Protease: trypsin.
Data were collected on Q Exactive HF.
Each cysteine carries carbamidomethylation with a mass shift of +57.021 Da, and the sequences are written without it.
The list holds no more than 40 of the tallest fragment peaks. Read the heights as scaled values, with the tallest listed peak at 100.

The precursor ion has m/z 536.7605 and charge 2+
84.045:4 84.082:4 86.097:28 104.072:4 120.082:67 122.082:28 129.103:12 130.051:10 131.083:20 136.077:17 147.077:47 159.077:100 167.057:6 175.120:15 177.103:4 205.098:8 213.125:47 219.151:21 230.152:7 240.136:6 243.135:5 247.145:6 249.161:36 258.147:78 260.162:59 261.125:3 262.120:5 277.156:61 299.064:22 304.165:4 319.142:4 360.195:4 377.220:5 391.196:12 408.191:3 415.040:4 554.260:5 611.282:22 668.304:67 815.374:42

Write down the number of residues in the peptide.
The peptide has 10 residues.

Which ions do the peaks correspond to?
ion	m/z
b2	159.077
b3	258.147
y6	668.304
imm. F	120.082
y7	815.374
y5	611.282
internal-VF-CO	219.151
a2	131.083
imm. Y	136.077
y1	175.120
y3	391.196
internal-FG	205.098
a3	230.152
b3-H2O	240.136
internal-VF	247.145
internal-FGG	262.120
y4	554.260
y2	304.165
internal-FG-CO	177.103
imm. E-H2O	84.045
y7²⁺	408.191

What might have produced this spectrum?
{"TGVFGGYSER": 0.99}

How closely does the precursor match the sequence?
The theoretical m/z is 536.7565, which gives an error of +7.4 ppm.

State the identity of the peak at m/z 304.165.
What appears at m/z 304.165 is y2, namely the last 2 residues (ER), charge 1+.

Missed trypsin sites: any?
No.